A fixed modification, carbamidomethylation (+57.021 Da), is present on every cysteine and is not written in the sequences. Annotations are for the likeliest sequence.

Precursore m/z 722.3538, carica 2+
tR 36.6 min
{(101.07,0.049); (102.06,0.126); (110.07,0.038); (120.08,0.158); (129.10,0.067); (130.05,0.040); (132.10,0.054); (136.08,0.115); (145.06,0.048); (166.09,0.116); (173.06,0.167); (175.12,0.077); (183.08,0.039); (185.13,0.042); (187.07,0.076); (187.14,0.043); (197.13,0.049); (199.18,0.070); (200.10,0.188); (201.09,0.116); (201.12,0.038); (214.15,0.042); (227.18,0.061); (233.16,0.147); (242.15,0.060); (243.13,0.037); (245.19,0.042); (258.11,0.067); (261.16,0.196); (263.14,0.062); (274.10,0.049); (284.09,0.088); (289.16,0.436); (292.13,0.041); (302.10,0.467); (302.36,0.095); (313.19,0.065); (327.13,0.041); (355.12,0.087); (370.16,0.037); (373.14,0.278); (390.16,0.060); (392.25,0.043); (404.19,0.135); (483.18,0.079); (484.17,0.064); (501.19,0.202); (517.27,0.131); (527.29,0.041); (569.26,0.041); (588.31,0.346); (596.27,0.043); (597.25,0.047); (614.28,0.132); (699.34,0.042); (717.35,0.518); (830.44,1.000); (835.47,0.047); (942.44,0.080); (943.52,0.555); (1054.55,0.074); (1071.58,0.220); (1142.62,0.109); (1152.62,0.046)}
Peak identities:
ion	m/z
Q immonium	101.07
E immonium	102.06
a2	145.06
b2	173.06
y1	175.12
EA-H2O internal	183.08
AL internal	185.13
GE internal	187.07
II-CO internal	199.18
AQ internal	200.10
EA internal	201.09
QI-CO internal	214.15
II internal	227.18
QI internal	242.15
IE internal	243.13
GEA internal	258.11
a3	274.10
b3-H2O	284.09
y2	289.16
b3	302.10
AQI internal	313.19
b4-H2O	355.12
b4	373.14
y3	404.19
b5-H2O	483.18
b5-NH3	484.17
b5	501.19
y4	517.27
y9-H2O++	527.29
y5	588.31
b6-H2O	596.27
b6-NH3	597.25
b6	614.28
y6-H2O	699.34
y6	717.35
y7	830.44
y8	943.52
y9-NH3	1054.55
y9	1071.58
y10	1142.62
Top hit: DGEAQIIEALDNR
Est. probability: 90%
Runners-up: none
Monoisotopic mass: 1442.7001 Da | Bond coverage: 11 of 12 | Observed mass: 1442.693 Da

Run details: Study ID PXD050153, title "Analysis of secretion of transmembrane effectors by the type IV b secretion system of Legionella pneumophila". organism=Legionella pneumophila. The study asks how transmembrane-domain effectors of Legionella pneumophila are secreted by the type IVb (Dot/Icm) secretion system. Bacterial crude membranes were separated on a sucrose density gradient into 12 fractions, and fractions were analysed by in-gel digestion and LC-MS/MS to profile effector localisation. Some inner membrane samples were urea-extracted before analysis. The peptides come from proteins digested with trypsin. The instrument in this experiment was Q Exactive; ions were fragmented by HCD.